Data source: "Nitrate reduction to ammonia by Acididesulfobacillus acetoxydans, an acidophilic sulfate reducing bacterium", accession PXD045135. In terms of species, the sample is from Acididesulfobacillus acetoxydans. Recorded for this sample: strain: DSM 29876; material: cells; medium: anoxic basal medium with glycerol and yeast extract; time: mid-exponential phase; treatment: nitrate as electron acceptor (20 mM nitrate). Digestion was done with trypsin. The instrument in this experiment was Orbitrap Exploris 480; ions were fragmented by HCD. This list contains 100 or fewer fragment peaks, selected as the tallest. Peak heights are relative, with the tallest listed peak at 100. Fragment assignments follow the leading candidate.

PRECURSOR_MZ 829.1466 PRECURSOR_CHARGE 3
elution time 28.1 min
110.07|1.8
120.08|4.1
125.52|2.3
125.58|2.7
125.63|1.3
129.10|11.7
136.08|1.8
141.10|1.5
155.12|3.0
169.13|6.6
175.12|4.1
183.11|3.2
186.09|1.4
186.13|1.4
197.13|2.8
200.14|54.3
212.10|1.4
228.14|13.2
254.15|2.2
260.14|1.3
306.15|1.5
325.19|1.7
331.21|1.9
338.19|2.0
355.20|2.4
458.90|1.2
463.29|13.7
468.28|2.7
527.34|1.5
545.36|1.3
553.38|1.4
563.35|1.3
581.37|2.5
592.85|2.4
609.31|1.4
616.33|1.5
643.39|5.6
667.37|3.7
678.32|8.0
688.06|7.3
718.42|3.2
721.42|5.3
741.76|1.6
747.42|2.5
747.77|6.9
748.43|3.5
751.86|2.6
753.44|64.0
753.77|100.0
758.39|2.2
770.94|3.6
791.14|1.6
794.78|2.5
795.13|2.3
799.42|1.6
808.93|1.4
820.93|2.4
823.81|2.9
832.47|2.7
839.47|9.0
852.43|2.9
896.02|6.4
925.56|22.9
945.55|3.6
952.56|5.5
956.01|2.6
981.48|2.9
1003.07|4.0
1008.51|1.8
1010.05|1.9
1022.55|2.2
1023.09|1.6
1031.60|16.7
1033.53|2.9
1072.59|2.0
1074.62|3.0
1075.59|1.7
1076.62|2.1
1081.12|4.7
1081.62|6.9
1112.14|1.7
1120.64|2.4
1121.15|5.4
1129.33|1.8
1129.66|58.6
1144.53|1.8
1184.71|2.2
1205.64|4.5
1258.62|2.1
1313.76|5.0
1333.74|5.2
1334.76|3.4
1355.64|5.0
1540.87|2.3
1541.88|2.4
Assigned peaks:
| m/z | ion |
|---|---|
| 175.12 | y1 +R |
| 643.39 | y6 |
| 925.56 | y9 +PGK |
| 463.29 | y9 2+ |
| 527.34 | y10 2+ +K |
| 1184.71 | y11 +M |
| 592.85 | y11 2+ |
| 1313.76 | y12 +E |
| 1540.87 | y14 +NI |
| 770.94 | y14 2+ |
| 839.47 | y15 2+ +H |
| 896.02 | y16 2+ +L |
| 952.56 | y17 2+ +L |
| 1003.07 | y18 2+ +T |
| 1031.60 | y19 2+ +G |
| 1081.12 | y20 2+ +V |
| 1129.66 | y21 2+ +P |
| 753.44 | y21 3+ |
| 228.14 | b2 +NI |
| 325.19 | b3 +P |
| 945.55 | b9 |
| 1023.09 | y19-NH3 2+ |
| 1072.59 | y20-NH3 2+ |
| 1120.64 | y21-H2O 2+ |
| 1121.15 | y21-NH3 2+ |
| 200.14 | a2 |
| 169.13 | int PV-CO |
| 186.13 | int GK |
| 197.13 | int PV |
| 254.15 | int PVG |
| 260.14 | int MK |
| 355.20 | int PVGT |
| 468.28 | int PVGTL |
| 581.37 | int PVGTLL |
| 110.07 | immonium H |
| 753.77 | y21 3+ 13C |
| 1081.62 | y20 2+ 13C |
| 1541.88 | y14 13C |
Hits: {"NIPVGTLLHNIEMKPGKGAQLVR": "99%"}
Modifications: none
Elemental formula: C110H189N33O30S
Theoretical neutral mass: 2484.3999 Da
Error: +7.3 ppm
Share of listed intensity explained: 74%
Bond coverage: 14 of 22
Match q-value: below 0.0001
Protein match: Large ribosomal subunit protein uL2 (rplB, A0A8S0WLR4)
Neutral mass: 2484.418 Da